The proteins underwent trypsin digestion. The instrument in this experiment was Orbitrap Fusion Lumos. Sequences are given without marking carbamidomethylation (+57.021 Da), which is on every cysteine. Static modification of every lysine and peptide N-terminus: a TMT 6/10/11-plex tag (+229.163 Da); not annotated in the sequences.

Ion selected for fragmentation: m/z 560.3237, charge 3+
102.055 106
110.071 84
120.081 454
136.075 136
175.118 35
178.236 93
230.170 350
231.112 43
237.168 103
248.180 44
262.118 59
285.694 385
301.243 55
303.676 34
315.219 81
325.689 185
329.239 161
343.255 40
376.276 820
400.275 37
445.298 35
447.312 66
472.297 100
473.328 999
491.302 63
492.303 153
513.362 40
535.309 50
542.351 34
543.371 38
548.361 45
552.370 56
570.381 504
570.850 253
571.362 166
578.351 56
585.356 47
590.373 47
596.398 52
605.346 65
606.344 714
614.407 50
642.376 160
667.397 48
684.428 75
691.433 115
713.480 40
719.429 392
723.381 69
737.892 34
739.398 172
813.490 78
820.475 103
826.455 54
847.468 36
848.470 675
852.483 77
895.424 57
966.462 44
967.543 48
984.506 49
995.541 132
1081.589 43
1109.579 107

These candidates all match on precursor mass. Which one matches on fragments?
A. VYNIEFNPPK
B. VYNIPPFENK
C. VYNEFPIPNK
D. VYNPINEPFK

Answer: A

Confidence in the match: secure, 99%
Peaks accounted for: {"imm(E)": 102.055, "imm(F)": 120.081, "imm(Y)": 136.075, "cleaved tag": 230.170, "y2++": 237.168, "int FN": 262.118, "y3++": 285.694, "a1": 301.243, "b1": 329.239, "y1": 376.276, "y2": 473.328, "b2": 492.303, "y3-H2O": 552.370, "y3": 570.381, "a3": 578.351, "b3": 606.344, "y4-NH3": 667.397, "y4": 684.428, "a4": 691.433, "b4": 719.429, "a5": 820.475, "b5": 848.470, "a6": 967.543, "b6": 995.541, "a7": 1081.589, "b7": 1109.579}
Likely co-fragmented peptide: AAYFGIYDTAK, charge 3, m/z 559.98; its peaks: y2 447.312, b3 535.309, y3 548.361, b5 739.398, y5 826.455, b6 852.483